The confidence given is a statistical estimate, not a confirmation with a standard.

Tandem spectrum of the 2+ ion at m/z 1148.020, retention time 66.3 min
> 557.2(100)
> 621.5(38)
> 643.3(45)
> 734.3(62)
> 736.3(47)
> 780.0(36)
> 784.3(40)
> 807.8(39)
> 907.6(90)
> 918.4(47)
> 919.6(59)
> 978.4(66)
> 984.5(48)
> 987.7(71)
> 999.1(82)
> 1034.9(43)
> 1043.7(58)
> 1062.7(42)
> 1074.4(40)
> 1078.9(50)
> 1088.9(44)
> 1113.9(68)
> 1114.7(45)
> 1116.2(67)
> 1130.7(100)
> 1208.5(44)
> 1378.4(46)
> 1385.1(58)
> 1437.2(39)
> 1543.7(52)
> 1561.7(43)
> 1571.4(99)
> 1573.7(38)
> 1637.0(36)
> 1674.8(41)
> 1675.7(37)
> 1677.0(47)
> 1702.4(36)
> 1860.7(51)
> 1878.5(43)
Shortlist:
- GDIMADGPSTDMGELALGQNM[+15.9949]R (tentative)
Precursor neutral mass: 2294.025 Da
What each peak is:
621.5 y5
734.3 y6
918.4 y8
1543.7 b16-H2O
1561.7 b16
1674.8 b17
1675.7 b17 isotope

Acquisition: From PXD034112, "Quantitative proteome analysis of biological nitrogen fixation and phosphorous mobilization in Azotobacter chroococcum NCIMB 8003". Cells washed in phosphate buffer, sonicated, proteins precipitated with 2D Clean-Up kit, resuspended in urea buffer; label-free LC-MS/MS on Orbitrap Fusion. The sample: organism: Azotobacter chroococcum; strain: NCIMB 8003; material: cells. Protease for the digest: trypsin. For these measurements the instrument was Orbitrap Fusion and fragmentation was done by CID. The fragment scans are low resolution (about ±0.5 m/z).